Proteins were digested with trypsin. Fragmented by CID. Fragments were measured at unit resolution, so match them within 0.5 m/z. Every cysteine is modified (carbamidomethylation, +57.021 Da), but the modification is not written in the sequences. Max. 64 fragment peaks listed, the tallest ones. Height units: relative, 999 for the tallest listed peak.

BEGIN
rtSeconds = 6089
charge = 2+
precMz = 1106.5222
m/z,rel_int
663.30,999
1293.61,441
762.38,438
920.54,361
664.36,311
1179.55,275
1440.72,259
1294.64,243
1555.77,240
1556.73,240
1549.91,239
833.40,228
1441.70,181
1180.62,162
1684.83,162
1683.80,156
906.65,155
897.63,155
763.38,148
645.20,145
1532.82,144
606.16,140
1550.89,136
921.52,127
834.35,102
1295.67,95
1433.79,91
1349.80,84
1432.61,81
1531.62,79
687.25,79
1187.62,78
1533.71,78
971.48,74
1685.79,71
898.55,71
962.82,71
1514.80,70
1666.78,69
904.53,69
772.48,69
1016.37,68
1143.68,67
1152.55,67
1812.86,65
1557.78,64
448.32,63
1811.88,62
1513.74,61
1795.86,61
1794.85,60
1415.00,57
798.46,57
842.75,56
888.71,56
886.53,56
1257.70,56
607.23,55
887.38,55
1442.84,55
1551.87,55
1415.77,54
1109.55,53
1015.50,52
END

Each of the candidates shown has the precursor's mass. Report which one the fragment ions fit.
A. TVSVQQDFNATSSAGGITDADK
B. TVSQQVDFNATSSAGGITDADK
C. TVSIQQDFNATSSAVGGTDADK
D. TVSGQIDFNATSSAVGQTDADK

Option C. Matched b and y ions: 3 for A, 4 for B, 17 for C and 5 for D.

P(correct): 0.99
Peak assignments: y4 448.32; y6 606.16; y6 isotope 607.23; y7-H2O 645.20; y7 663.30; y7 isotope 664.36; y8 762.38; y8 isotope 763.38; b7 772.48; y9 833.40; y9 isotope 834.35; y18-H2O²⁺ 897.63; y18²⁺ 906.65; y10 920.54; y10 isotope 921.52; b9-H2O 1015.50; b9-NH3 1016.37; y13 1179.55; y13 isotope 1180.62; b11-H2O 1187.62; y14 1293.61; y14 isotope 1294.64; b14-H2O 1432.61; b14-NH3 1433.79; y15 1440.72; y15 isotope 1441.70; b15-H2O 1531.62; b15-NH3 1532.82; b15-NH3 isotope 1533.71; b15 1549.91; b15 isotope 1550.89; y16 1555.77; y16 isotope 1556.73; y17-NH3 1666.78; y17 1683.80; y17 isotope 1684.83; y18-NH3 1794.85; y18-NH3 isotope 1795.86; y18 1811.88; y18 isotope 1812.86